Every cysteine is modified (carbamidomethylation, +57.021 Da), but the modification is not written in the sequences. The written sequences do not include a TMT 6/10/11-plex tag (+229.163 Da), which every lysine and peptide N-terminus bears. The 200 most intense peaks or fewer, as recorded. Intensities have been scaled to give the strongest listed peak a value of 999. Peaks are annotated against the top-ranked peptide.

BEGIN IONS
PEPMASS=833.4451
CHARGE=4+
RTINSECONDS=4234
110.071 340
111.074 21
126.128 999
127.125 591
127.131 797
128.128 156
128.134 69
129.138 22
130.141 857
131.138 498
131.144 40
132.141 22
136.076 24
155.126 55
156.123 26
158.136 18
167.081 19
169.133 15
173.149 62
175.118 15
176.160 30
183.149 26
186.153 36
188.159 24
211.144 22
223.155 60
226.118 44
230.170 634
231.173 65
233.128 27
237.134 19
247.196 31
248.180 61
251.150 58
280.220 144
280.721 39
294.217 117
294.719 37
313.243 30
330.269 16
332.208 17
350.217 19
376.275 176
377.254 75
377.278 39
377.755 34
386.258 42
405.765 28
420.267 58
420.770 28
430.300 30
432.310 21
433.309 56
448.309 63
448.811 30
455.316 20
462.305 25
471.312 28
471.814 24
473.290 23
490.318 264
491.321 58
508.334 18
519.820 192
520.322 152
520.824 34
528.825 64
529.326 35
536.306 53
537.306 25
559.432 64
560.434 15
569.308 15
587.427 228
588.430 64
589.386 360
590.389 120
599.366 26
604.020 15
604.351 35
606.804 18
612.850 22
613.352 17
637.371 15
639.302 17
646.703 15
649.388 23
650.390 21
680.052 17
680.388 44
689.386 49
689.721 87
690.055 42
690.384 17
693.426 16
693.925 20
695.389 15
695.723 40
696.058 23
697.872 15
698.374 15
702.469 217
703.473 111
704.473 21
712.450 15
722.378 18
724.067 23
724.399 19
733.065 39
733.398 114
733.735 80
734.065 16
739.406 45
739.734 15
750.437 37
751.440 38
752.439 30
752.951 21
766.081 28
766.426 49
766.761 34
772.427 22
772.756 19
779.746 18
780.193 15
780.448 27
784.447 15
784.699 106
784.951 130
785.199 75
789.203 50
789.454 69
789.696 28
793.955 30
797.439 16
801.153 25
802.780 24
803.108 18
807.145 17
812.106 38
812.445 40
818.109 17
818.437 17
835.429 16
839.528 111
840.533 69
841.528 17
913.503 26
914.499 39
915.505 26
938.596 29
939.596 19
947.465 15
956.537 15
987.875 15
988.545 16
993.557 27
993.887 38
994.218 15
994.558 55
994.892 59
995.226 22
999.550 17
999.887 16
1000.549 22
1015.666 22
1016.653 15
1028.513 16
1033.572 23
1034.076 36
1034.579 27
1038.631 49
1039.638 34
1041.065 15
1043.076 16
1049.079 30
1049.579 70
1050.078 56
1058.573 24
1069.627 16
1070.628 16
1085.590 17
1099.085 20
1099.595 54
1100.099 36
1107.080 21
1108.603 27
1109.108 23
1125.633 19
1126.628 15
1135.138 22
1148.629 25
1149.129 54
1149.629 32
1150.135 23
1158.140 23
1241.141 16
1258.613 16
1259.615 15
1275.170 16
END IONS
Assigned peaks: 376.275 y1 +K, 490.318 y2 +N, 589.386 y3 +V, 702.469 y4 +L, 839.528 y5 +H, 420.267 y5++, 938.596 y6 +V, 1069.627 y7 +M, 587.427 b1 +K, 294.217 b1++, 473.290 y2-NH3, 1049.079 y15-H3PO4++, 377.254 b3-H3PO4++, 405.765 b4-H3PO4++, 462.305 b5-H3PO4++, 559.432 a1, 350.217 internal VHL, 110.071 immonium H, 230.170 intact tag, 126.128 reporter, 127.125 reporter, 127.131 reporter, 128.128 reporter, 128.134 reporter, 129.138 reporter, 130.141 reporter, 131.138 reporter, 131.144 reporter, 111.074 immonium H isotope, 132.141 reporter isotope, 231.173 intact tag isotope, 294.719 b1++ isotope, 377.278 y1 isotope, 377.755 b3-H3PO4++ isotope, 420.770 y5++ isotope, 491.321 y2 isotope, 560.434 a1 isotope, 588.430 b1 isotope, 590.389 y3 isotope, 703.473 y4 isotope, 704.473 y4 2nd isotope, 840.533 y5 isotope, 939.596 y6 isotope, 1049.579 y15-H3PO4++ isotope, 1050.078 y15-H3PO4++ 2nd isotope, 1070.628 y7 isotope
Interpretation: KPS(+79.97)GLNGEASKS(+79.97)QEMVHLVNK picked at isotope +1
ID confidence: 45%
Other possibilities: KPS(+79.97)GLNGEAS(+79.97)KSQEMVHLVNK picked at isotope +1 (40%); KPSGLN(+0.98)GEAS(+79.97)KS(+79.97)QEMVHLVNK (10%)
Protein match: CD44 antigen (CD44, P16070); Location: 695-715; Species: Homo sapiens; Neutral mass: 3329.751 Da (M+1 peak)

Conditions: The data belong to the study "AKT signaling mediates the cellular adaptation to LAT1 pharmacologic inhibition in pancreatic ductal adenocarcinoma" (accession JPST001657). Species sampled: Homo sapiens. The sample was digested using trypsin. Mass spectrometer used: Q Exactive.